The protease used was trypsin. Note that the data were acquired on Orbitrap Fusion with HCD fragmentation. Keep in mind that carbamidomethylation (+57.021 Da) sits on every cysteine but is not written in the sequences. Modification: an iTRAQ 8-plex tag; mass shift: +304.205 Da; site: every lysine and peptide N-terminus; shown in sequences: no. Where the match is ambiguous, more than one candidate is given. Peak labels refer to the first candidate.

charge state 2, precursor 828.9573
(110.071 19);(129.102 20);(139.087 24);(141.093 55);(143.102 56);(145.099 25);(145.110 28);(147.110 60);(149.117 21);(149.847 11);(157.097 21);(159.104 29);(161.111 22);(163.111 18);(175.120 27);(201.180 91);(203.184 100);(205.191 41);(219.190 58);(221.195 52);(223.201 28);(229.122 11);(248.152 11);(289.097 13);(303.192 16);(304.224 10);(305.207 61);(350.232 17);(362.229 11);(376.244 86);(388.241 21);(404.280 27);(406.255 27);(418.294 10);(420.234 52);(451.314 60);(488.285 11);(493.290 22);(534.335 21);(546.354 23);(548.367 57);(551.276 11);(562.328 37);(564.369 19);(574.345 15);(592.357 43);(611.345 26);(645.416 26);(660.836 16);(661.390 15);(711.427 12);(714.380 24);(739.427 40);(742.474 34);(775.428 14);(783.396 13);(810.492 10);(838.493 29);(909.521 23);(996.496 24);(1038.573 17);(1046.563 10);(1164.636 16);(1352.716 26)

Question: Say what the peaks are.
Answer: y1 +K = 451.314, y2 +C = 611.345, y4 +GD = 783.396, y7 +GGV = 996.496, b1 +A = 376.244, b2 +W = 562.328, b3 +V = 661.390, b5 +GG = 775.428, b8 +VGD = 1046.563, a2 = 534.335, cleaved tag = 305.207

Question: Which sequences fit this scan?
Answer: AWVGGVGDCK (good)

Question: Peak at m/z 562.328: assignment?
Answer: The ion at m/z 562.328 is b2, corresponding to the first 2 residues (AW), charge 1+.

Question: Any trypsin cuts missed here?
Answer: No.

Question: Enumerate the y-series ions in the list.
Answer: y1, y2, y4 and y7.

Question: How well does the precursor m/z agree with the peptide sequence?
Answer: Computed m/z 828.9530, giving +5.2 ppm error.